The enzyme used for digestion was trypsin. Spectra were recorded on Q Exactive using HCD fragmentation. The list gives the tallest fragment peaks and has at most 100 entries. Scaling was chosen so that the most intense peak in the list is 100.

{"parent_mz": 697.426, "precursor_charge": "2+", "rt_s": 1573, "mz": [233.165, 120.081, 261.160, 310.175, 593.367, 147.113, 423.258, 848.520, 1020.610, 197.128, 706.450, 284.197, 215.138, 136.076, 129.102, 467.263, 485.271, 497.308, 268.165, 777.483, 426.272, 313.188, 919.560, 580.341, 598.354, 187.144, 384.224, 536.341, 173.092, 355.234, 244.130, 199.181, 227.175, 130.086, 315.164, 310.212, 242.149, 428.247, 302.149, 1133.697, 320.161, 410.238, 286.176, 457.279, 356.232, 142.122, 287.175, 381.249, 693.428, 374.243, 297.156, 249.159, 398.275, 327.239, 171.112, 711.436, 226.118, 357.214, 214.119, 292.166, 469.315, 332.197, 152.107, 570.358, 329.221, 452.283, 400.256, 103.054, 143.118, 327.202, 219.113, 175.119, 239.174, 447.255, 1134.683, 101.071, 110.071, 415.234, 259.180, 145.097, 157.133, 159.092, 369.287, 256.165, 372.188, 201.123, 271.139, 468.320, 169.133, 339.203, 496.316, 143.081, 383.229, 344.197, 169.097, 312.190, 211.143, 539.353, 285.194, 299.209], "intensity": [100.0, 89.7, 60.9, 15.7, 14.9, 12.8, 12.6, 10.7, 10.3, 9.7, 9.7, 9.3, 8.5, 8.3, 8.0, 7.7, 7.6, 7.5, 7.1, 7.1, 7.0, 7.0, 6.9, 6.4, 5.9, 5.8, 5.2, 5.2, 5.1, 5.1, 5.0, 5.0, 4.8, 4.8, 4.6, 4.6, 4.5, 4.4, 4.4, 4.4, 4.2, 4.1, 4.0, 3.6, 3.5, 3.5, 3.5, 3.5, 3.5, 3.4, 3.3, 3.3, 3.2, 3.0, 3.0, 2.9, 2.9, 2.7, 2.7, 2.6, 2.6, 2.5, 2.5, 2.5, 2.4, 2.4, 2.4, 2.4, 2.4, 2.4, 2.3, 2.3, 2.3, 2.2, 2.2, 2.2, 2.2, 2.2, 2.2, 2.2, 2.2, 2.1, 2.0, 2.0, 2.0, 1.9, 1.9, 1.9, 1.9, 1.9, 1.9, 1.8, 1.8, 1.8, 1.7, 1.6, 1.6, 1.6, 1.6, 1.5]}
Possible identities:
1. FLLTAAAIGILYK 99%
Theoretical neutral mass: 1392.8381 Da | Backbone bonds with an ion: 11 of 12 | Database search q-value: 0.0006 | Residues whose order the peaks leave open: F1-L2
Peak identities: 147.113 y1 | 310.175 y2 | 423.258 y3 | 536.341 y4 | 593.367 y5 | 706.450 y6 | 777.483 y7 | 848.520 y8 | 919.560 y9 | 1020.610 y10 | 1133.697 y11 | 261.160 b2 | 374.243 b3 | 129.102 y1-H2O | 130.086 y1-NH3 | 292.166 y2-H2O | 356.232 b3-H2O | 457.279 b4-H2O | 233.165 a2 | 143.081 internal AA | 143.118 internal IG-CO | 145.097 internal TA-CO | 171.112 internal IG | 173.092 internal TA | 187.144 internal LT-CO | 197.128 internal LT-H2O | 199.181 internal LL-CO | 214.119 internal AAA | 215.138 internal LT | 226.118 internal TAA-H2O | 227.175 internal LL | 242.149 internal AIG | 244.130 internal TAA | 256.165 internal AAI | 268.165 internal LTA-H2O | 284.197 internal IGI | 286.176 internal LTA | 313.188 internal AAIG | 315.164 internal TAAA | 327.202 internal AAAI | 355.234 internal AIGI | 357.214 internal LTAA | 120.081 imm. F | 136.076 imm. Y